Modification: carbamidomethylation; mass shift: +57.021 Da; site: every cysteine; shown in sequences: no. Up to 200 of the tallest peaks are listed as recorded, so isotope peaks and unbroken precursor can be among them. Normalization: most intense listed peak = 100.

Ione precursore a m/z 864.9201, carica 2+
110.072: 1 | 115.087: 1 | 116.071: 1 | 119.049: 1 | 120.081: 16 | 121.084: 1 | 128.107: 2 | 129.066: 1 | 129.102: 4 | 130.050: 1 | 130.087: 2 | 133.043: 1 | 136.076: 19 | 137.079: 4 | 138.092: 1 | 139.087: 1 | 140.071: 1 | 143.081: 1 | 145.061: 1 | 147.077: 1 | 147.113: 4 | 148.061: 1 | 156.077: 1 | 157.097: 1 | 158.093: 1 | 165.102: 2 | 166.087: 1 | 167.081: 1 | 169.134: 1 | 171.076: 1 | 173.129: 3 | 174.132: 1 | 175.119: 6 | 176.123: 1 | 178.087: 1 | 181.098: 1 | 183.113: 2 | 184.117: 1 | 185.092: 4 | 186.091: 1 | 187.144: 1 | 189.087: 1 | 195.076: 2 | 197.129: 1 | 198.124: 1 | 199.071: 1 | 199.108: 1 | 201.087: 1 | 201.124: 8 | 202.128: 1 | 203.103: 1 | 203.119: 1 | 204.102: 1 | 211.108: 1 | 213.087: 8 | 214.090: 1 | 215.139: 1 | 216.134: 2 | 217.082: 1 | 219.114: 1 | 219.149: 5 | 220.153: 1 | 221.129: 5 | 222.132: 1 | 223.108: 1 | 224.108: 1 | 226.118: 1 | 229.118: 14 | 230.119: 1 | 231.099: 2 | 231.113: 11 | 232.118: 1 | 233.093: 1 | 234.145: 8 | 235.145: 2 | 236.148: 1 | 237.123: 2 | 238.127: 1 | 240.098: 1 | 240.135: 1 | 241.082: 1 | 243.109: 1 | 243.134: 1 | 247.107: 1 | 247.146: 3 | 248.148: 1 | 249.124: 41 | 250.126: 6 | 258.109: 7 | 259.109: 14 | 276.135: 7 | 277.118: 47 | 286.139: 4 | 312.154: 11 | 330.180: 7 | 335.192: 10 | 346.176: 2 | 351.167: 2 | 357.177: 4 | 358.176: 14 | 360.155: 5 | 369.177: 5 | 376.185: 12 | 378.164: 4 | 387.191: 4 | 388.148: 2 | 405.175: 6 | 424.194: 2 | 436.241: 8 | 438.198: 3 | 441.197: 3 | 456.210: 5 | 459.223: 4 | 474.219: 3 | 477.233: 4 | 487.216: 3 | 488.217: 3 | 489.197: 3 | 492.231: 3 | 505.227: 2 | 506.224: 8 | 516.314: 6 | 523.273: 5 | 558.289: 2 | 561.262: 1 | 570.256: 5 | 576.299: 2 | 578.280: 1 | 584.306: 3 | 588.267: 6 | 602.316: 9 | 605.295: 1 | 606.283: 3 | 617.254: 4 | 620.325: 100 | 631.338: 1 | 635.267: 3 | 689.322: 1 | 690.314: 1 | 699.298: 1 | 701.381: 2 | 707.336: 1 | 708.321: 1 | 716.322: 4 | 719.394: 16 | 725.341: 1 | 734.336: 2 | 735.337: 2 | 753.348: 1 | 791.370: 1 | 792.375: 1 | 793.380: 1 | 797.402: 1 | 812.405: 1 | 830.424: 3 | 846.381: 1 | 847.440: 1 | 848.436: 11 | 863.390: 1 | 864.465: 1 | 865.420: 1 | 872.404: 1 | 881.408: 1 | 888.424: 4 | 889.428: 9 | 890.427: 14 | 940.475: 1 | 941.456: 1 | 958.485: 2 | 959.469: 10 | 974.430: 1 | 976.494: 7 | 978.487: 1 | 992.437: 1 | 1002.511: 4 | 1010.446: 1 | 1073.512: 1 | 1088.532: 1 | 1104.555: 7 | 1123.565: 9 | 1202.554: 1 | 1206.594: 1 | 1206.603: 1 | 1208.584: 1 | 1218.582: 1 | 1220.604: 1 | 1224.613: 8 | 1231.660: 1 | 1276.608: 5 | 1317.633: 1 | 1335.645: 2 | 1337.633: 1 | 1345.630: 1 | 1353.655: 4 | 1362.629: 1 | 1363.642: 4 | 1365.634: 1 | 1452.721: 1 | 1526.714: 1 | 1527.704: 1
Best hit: EFVETFQEVPSTTSK
Assignment confidence: very high, 99%
Mods: none
Elemental formula: C77H117N17O28
Intensity explained: 67%
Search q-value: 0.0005
Measured neutral mass: 1727.826 Da
Order taken from the database: E1-F2
What each peak is:
  147.113 y1
  234.145 y2
  335.192 y3
  436.241 y4
  523.273 y5
  620.325 y6
  719.394 y7
  848.436 y8
  976.494 y9
  1123.565 y10
  1224.613 y11
  1353.655 y12
  1452.721 y13
  277.118 b2
  376.185 b3
  505.227 b4
  606.283 b5
  753.348 b6
  881.408 b7
  1010.446 b8
  129.102 y1-H2O
  130.087 y1-NH3
  216.134 y2-H2O
  602.316 y6-H2O
  701.381 y7-H2O
  830.424 y8-H2O
  958.485 y9-H2O
  959.469 y9-NH3
  1206.603 y11-H2O
  1335.645 y12-H2O
  259.109 b2-H2O
  358.176 b3-H2O
  487.216 b4-H2O
  588.267 b5-H2O
  735.337 b6-H2O
  992.437 b8-H2O
  249.124 a2
  477.233 a4
  578.280 a5
  157.097 internal PS-CO
  167.081 internal PS-H2O
  169.134 internal VP-CO
  171.076 internal ST-H2O
  185.092 internal PS
  189.087 internal ST
  197.129 internal VP
  201.124 internal VE-CO
  203.103 internal TT
  211.108 internal VE-H2O
  213.087 internal ET-H2O
  219.149 internal FV-CO
  229.118 internal VE
  231.099 internal ET
  240.098 internal QE-H2O
  247.146 internal FV
  258.109 internal QE
  276.135 internal FQ
  286.139 internal PST
  357.177 internal QEV
  360.155 internal ETF-H2O
  378.164 internal ETF
  387.191 internal PSTT
  405.175 internal FQE
  474.219 internal PSTTS
  506.224 internal ETFQ
  120.081 imm F
  121.084 imm F M+1
  202.128 internal VE-CO M+1
  214.090 internal ET-H2O M+1
  220.153 internal FV-CO M+1
  230.119 internal VE M+1
  248.148 internal FV M+1
  250.126 a2 M+1

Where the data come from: Species listed for the study: Spodoptera frugiperda and Trichoplusia ni. The sample: strain: Sf21; material: cells; extract: tryptic peptides, high pH reversed-phase prefractionated; method: MaxQuant Andromeda peak list, HCD FTMS. The peptides result from digestion with trypsin. Peaks come from MaxQuant's processed lists, in which most multiply charged fragments are given as 1+.